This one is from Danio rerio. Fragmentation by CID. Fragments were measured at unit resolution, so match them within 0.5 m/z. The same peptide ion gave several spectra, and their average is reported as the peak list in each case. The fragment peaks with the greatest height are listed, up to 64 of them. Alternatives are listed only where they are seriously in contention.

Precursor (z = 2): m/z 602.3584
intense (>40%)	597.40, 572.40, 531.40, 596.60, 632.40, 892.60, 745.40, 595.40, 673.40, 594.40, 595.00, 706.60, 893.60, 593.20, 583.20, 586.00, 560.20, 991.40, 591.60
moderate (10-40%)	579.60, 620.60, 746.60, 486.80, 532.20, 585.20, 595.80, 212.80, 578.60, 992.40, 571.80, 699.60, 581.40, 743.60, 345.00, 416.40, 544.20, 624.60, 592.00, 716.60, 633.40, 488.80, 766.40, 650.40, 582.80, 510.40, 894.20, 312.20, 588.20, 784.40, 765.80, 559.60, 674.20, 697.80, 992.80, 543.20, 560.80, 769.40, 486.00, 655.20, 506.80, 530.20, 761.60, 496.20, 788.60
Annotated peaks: y(4) 416.40 | y(5) 531.40 | y(6) 632.40 | y(7) 745.40 | y(8) 892.60 | y(9)++ 496.20 | b(3) 312.20 | b(5) 572.40 | b(6) 673.40 | b(7) 788.60 | precursor-H2O++ 593.20 | y(6) M+1 633.40 | y(7) M+1 746.60 | y(8) M+1 893.60
Best candidate: VLVFITDAGLR 0.99
Chemical formula: C56H94N14O15
Theoretical neutral mass: 1202.7023 Da
Share of listed intensity explained: 29%
Backbone bonds with an ion: 6 of 10
Order not fixed by the main ion series: V1-L2, A8-R11